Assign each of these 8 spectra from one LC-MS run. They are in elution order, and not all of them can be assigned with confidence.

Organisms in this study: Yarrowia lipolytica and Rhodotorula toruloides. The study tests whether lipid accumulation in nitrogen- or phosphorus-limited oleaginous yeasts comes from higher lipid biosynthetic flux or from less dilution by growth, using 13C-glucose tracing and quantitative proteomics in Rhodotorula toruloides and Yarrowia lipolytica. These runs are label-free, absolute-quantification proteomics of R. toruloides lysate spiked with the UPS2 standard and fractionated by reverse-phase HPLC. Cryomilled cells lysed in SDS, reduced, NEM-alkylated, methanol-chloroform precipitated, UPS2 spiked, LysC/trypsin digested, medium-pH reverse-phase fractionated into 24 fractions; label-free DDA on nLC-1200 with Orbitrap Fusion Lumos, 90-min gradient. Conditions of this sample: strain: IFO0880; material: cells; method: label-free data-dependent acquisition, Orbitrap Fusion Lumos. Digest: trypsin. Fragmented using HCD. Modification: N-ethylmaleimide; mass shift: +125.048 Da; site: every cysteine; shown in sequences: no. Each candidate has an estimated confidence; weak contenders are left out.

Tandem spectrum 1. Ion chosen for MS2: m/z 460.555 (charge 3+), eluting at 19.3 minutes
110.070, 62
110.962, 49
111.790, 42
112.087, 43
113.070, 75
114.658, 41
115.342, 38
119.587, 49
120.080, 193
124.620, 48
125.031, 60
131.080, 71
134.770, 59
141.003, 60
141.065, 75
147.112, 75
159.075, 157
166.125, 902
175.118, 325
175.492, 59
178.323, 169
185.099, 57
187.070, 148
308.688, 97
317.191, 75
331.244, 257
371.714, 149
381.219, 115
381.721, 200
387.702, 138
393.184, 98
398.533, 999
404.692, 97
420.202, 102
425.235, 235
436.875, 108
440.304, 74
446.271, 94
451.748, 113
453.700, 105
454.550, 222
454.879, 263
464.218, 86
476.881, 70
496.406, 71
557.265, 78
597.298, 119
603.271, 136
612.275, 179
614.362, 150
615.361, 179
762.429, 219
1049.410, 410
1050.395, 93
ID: none found

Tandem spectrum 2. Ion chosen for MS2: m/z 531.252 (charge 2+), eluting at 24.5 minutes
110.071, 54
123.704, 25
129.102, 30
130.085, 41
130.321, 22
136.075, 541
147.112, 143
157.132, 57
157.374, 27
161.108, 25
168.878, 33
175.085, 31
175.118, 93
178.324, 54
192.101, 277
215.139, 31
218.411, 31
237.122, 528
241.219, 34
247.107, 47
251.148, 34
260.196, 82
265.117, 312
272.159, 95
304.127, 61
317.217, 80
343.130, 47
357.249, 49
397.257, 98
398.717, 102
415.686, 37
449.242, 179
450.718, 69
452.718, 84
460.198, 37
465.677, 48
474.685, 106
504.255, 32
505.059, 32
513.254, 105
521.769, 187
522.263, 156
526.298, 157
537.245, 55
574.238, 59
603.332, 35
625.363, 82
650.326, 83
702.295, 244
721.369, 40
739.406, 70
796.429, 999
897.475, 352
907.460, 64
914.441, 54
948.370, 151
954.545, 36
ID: none found

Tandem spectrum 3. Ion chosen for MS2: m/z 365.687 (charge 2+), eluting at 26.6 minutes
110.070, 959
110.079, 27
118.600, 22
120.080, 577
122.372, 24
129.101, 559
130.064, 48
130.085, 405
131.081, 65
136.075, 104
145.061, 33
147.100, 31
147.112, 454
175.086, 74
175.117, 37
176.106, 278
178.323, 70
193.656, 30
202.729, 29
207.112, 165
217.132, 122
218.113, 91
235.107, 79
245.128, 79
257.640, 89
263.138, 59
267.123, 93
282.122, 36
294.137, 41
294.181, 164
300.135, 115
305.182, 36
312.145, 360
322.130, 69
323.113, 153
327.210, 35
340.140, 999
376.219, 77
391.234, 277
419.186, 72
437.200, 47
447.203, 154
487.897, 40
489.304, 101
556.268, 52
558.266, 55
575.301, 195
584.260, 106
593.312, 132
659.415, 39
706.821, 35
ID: no peptide assigned

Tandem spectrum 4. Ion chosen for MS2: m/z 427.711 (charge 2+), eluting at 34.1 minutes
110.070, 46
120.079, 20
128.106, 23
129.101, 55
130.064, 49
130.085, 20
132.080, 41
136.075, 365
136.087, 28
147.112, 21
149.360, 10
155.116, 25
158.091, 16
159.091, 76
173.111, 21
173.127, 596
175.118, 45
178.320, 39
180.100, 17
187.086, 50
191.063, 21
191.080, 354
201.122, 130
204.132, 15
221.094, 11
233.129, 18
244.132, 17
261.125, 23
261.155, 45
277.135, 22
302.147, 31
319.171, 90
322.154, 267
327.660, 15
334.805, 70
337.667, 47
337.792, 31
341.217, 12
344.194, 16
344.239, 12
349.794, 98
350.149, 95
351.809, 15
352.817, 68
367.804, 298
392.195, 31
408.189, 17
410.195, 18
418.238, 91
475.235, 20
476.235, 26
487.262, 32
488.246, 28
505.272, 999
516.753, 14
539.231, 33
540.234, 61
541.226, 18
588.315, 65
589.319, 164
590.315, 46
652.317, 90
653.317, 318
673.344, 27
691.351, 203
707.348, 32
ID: YWSVGSR
Certainty: fairly high, 90%
Alternative assignments: nothing close
Fragment matches: {"y1": 175.118, "y3": 319.171, "y4": 418.238, "y5": 505.272, "y6": 691.351, "b2": 350.149, "y1-NH3": 158.091, "y3-NH3": 302.147, "y5-H2O": 487.262, "y5-NH3": 488.246, "y5-H2O 2+": 244.132, "y6-H2O": 673.344, "y6-NH3 2+": 337.667, "a2": 322.154, "immonium Y": 136.075, "immonium W": 159.091}
Likely co-fragmented peptide: TVLM[+15.9949]MGGK, charge 2, m/z 426.72; its peaks: y1 147.112, b2 201.122, y2 204.132, y3 261.155, y4 392.195, y5 539.231, y6 652.317

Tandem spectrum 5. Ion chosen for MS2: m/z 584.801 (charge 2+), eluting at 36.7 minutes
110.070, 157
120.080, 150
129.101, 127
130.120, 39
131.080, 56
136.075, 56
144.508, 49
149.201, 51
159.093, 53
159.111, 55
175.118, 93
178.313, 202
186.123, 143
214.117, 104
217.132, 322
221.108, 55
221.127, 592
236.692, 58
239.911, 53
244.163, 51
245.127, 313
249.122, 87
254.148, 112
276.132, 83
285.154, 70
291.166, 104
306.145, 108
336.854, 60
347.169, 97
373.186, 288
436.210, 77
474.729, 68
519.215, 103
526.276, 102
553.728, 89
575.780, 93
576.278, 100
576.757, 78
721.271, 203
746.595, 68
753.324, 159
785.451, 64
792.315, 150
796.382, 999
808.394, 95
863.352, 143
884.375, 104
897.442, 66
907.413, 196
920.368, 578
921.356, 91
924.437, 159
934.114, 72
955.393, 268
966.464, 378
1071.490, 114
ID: no peptide assigned

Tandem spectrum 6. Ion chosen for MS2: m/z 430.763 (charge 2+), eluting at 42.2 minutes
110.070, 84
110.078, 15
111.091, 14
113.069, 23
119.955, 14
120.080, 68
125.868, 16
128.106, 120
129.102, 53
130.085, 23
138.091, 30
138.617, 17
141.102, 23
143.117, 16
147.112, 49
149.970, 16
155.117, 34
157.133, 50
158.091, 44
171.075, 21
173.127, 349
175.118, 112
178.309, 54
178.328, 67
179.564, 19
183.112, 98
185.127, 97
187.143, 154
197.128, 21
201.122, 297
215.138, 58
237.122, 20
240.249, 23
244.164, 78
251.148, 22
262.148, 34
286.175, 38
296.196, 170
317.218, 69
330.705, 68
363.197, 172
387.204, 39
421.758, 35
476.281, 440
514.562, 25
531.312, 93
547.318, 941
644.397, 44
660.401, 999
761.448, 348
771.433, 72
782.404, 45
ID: VTIALTSR
Certainty: high, 99%
Alternative assignments: nothing close
Fragment matches: {"y1": 175.118, "y2": 262.148, "y3": 363.197, "y4": 476.281, "y5": 547.318, "y6": 660.401, "y6 2+": 330.705, "y7": 761.448, "b2": 201.122, "y1-NH3": 158.091, "b2-H2O": 183.112, "b3-H2O": 296.196, "a2": 173.127, "precursor-H2O 2+": 421.758, "internal IA-CO": 157.133, "internal IA": 185.127, "internal TI-CO": 187.143, "internal TI-H2O": 197.128, "internal TI": 215.138, "internal TIA": 286.175}

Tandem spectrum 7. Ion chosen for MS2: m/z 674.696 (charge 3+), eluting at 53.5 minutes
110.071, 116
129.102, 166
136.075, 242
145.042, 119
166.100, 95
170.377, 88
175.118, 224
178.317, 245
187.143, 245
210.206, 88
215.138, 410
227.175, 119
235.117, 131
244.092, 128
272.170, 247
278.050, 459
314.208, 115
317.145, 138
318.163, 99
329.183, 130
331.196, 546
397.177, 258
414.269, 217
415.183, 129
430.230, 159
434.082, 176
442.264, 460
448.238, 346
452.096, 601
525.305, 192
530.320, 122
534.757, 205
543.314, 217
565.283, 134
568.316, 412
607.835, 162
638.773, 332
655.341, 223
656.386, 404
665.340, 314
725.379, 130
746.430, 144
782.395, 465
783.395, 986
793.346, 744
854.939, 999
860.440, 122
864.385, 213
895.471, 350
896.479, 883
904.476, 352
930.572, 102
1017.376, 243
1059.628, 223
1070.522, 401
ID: TLVPRPLPGQVAPQYDDR
Certainty: fairly high, 90%
Alternative assignments: nothing close
Fragment matches: {"y1": 175.118, "y6": 793.346, "y6 2+": 397.177, "y7": 864.385, "y15 2+": 854.939, "y16 2+": 904.476, "b2": 215.138, "b3": 314.208, "b10": 1059.628, "b10 2+": 530.320, "y16-H2O 2+": 895.471, "a2": 187.143, "immonium Y": 136.075}

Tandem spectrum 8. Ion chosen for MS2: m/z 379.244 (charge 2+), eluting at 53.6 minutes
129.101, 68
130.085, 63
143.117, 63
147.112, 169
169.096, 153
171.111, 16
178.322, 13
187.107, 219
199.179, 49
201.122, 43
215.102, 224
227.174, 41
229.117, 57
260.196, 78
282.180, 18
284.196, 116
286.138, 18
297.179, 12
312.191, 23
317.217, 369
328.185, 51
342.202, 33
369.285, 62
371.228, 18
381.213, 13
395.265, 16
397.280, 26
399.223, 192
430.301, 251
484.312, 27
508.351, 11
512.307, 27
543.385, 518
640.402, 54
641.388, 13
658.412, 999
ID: VDLIGIK
Certainty: high, 98%
Alternative assignments: nothing close
Fragment matches: {"y1": 147.112, "y2": 260.196, "y3": 317.217, "y4": 430.301, "y5": 543.385, "y6": 658.412, "b2": 215.102, "b3": 328.185, "y1-H2O": 129.101, "y1-NH3": 130.085, "y6-H2O": 640.402, "y6-NH3": 641.388, "a2": 187.107, "internal IG-CO": 143.117, "internal IG": 171.111, "internal LI-CO": 199.179, "internal DL-CO": 201.122, "internal LI": 227.174, "internal DL": 229.117, "internal LIG": 284.196, "internal DLI": 342.202, "internal LIGI": 397.280, "internal DLIG": 399.223}